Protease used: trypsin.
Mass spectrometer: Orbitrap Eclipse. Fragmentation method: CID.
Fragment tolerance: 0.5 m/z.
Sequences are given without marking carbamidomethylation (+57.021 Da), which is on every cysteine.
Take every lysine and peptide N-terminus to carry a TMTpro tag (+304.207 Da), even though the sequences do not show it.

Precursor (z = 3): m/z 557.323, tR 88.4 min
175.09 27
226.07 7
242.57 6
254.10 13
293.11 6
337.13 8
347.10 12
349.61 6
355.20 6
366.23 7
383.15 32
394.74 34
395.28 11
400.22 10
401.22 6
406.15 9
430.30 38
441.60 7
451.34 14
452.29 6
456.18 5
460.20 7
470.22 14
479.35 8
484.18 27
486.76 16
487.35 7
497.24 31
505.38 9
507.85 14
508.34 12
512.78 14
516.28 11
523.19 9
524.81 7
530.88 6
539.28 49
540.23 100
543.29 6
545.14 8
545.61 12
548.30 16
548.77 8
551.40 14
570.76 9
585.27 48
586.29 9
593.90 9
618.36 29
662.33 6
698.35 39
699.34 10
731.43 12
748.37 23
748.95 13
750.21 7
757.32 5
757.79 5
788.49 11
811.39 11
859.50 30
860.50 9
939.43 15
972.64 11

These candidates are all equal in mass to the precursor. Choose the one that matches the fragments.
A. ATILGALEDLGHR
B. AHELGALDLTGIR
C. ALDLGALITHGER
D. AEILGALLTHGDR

(D)
Ion types: b and y; matched: 4 for A, 2 for B, 2 for C and 21 for D.

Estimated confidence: almost certain, 99%
Labelled peaks: 175.09 y(1) | 242.57 y(4)²⁺ | 293.11 y(5)²⁺ | 347.10 y(3) | 349.61 y(6)²⁺ | 366.23 b(4)²⁺ | 394.74 b(5)²⁺ | 406.15 y(7)²⁺ | 430.30 b(6)²⁺ | 441.60 y(8)²⁺ | 470.22 y(9)²⁺ | 484.18 y(4) | 486.76 b(7)²⁺ | 505.38 b(2) | 543.29 b(8)²⁺ | 551.40 prec-H2O³⁺ | 585.27 y(5) | 586.29 y(5) isotope | 593.90 b(9)²⁺ | 618.36 b(3) | 662.33 b(10)²⁺ | 698.35 y(6) | 699.34 y(6) isotope | 731.43 b(4) | 748.37 b(12)²⁺ | 788.49 b(5) | 811.39 y(7) | 859.50 b(6) | 860.50 b(6) isotope | 939.43 y(9) | 972.64 b(7)